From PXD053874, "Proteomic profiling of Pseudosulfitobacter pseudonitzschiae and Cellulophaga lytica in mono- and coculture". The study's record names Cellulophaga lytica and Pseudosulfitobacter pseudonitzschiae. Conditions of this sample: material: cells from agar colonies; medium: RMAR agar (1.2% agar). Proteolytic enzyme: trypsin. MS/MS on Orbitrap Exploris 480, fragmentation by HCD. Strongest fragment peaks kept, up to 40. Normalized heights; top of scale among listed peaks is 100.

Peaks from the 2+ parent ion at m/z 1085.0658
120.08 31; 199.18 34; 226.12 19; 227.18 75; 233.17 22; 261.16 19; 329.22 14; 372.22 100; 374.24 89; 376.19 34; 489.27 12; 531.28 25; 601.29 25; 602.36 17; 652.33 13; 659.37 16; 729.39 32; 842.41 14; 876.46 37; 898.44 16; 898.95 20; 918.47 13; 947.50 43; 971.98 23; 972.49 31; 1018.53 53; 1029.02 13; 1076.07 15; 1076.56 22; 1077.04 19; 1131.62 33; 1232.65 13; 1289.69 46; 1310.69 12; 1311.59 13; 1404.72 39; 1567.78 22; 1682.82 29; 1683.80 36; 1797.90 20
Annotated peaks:
| m/z | ion |
|---|---|
| 120.08 | imm(F) |
| 199.18 | a2 |
| 226.12 | internal PQ |
| 227.18 | b2 |
| 233.17 | internal LF-CO |
| 261.16 | internal LF |
| 372.22 | y3 |
| 374.24 | b3 |
| 376.19 | internal FID |
| 489.27 | internal LFID |
| 601.29 | y5 |
| 729.39 | y6 |
| 876.46 | y7 |
| 898.44 | y16++ |
| 898.95 | y16++ isotope |
| 947.50 | y8 |
| 971.98 | y17++ |
| 972.49 | y17++ isotope |
| 1018.53 | y9 |
| 1076.07 | parent-H2O++ |
| 1076.56 | parent-NH3++ |
| 1131.62 | y10 |
| 1232.65 | y11 |
| 1289.69 | y12 |
| 1404.72 | y13 |
| 1567.78 | y14 |
| 1682.82 | y15 |
| 1797.90 | b16 |
Candidates, best first: {"LLFIDYDGTLAAFKNDPQK": "99%"}
Modifications: none | Chemical formula: C101H153N23O30 | Intensity explained: 82% | Bond coverage: 14 of 18 | Protein: Alpha,alpha-trehalose-phosphate synthase (Celly_2540, F0RIL3) | Protein's organism: Cellulophaga lytica